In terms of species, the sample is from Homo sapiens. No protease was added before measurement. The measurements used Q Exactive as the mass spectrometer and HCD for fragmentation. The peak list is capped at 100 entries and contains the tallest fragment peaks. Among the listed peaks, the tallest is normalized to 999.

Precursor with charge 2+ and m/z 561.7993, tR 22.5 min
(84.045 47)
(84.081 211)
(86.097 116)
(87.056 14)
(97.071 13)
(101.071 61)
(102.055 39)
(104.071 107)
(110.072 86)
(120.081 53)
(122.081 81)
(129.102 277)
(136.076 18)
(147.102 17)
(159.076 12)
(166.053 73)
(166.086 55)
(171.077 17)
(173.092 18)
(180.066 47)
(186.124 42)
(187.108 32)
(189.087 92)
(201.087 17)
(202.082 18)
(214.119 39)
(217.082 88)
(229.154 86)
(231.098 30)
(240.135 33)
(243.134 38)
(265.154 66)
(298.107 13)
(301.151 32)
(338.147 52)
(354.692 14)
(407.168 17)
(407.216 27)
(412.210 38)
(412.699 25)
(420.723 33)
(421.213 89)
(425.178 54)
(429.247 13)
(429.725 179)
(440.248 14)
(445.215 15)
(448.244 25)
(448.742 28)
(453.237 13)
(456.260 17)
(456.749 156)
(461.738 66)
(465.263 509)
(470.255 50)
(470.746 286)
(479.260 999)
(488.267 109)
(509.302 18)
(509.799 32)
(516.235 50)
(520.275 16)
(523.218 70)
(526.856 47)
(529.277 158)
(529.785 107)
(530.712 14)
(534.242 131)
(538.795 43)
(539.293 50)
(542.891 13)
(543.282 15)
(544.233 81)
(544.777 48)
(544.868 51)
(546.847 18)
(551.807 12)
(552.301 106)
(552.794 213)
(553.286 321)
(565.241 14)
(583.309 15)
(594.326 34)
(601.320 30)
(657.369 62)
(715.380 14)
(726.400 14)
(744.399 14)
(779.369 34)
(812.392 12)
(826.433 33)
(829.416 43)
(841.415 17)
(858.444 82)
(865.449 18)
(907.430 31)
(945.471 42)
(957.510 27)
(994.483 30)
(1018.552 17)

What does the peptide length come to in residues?
Length: 9 residues.

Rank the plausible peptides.
KERDKSNVF
How sure: 0.99

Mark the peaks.
84.045  immonium E-H2O
84.081  immonium K-NH3
87.056  immonium N
102.055  immonium E
120.081  immonium F
166.086  y1
186.124  internal NV-CO
202.082  internal SN
214.119  internal NV
240.135  b2-H2O
265.154  y2
301.151  internal SNV
420.723  b7-H2O^2
421.213  b7-NH3^2
429.247  internal KSNV
429.725  b7^2
470.255  b8-H2O^2
470.746  b8-NH3^2
479.260  b8^2
529.277  b4
552.794  precursor-H2O^2
553.286  precursor-NH3^2
594.326  y5
657.369  b5
744.399  b6
841.415  b7-NH3
858.444  b7
865.449  y7
957.510  b8

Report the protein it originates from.
Nucleolar protein 14 (NOP14, P78316), residues 75 to 83.

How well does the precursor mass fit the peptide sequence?
Theoretical m/z = 561.7987, thus error = +1.0 ppm.

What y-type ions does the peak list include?
y1, y2, y5 and y7.